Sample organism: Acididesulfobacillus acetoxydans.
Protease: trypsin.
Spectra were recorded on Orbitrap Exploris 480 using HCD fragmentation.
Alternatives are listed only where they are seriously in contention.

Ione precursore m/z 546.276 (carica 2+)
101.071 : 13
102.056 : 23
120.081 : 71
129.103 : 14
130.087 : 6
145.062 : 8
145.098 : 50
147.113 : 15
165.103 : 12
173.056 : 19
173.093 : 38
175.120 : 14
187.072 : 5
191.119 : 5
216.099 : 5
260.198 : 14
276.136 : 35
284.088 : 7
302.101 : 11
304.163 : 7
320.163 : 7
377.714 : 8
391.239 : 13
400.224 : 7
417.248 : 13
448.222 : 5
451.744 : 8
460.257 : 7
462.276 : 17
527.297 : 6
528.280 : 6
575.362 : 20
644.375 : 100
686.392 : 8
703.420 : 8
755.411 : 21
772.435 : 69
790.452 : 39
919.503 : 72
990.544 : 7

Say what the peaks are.
y1 at 147.113, y2 at 260.198, y3 at 391.239, y4 at 462.276, y5 at 575.362, y6 at 703.420, y7 at 790.452, y8 at 919.503, y8++ at 460.257, b2 at 173.056, b3 at 302.101, y1-H2O at 129.103, y1-NH3 at 130.087, y6-NH3 at 686.392, y7-H2O at 772.435, b3-H2O at 284.088, a2 at 145.062, internal-GE at 187.072, internal-SQ at 216.099, internal-SQLA at 400.224, imm. Q at 101.071, imm. E at 102.056

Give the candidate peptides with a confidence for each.
DGESQLAMLK
Confidence in the match: very high
Probably mixed in: TAFQVQLER (2+, m/z 546.30): b2 at 173.093, y1 at 175.120, y2 at 304.163, b3 at 320.163, y3 at 417.248, b4 at 448.222, y5 at 644.375, y8 at 990.544